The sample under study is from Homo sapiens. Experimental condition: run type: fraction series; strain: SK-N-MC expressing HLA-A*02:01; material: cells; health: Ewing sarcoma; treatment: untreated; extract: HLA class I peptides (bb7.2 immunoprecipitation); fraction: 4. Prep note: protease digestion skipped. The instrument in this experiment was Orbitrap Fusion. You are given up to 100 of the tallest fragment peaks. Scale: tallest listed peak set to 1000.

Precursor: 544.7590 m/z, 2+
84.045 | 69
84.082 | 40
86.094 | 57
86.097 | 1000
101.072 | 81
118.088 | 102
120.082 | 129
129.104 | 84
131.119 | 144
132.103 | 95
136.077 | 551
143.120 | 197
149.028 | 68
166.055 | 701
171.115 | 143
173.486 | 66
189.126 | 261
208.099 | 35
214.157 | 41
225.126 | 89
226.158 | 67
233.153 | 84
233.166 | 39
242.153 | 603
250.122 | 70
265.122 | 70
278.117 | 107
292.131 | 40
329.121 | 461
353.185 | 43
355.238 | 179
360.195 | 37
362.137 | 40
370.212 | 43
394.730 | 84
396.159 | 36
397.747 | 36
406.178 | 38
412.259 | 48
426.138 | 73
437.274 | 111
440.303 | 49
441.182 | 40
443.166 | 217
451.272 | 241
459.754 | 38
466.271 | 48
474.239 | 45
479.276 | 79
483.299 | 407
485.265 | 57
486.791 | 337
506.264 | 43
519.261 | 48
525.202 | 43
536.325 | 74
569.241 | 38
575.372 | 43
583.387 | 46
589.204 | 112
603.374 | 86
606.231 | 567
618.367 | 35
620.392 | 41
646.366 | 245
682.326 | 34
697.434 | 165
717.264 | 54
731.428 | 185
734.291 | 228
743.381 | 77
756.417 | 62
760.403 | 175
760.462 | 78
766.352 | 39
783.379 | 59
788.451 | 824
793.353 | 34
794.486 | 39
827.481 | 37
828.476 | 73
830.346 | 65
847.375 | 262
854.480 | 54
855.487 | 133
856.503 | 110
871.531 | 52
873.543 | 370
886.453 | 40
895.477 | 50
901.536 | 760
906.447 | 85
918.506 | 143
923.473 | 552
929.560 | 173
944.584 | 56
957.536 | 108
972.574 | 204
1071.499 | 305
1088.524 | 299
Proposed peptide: IQIGAYNYM[Oxidation]
Confidence: very strong
PTMs: oxidation on M9
Precursor error: +2.4 ppm
Matched intensity: 54%
Backbone bonds with an ion: 7 of 8
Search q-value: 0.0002
Protein: Receptor-interacting serine/threonine-protein kinase 1 (RIPK1, Q13546)
Taxon: Homo sapiens
Peak annotations: immonium L/I 86.097, y1 166.055, b2 242.153, y4 606.231, b8 923.473, immonium Y 136.077, y2 329.121, b5 483.299, precursor 1088.524, y7 847.375, b6 646.366, y6 734.291, y3 443.166, int IG-CO 143.120, b3 355.238, b7 760.403, int IG 171.115, y4-NH3 589.204, int YN 278.117, b2-NH3 225.126, b8-NH3 906.447, immonium Q 101.072, b7-NH3 743.381, y3-NH3 426.138, y2-CH4SO 265.122, int YN-CO 250.122, immonium Q-NH3 84.045, y7-NH3 830.346, y7-CH4SO 783.379, y6-NH3 717.264, a8 895.477, b4 412.259, b5-NH3 466.271, int QIGA 370.212, a2 214.157, int YNY 441.182, int GAY 292.131, int GAYN 406.178, a6 618.367
Another precursor seems to contribute: RLLGYQGIAV (2+, m/z 545.33): y1 118.088, y2 189.126, b4 440.303, b6 731.428, b7 788.451, b8 901.536, b9 972.574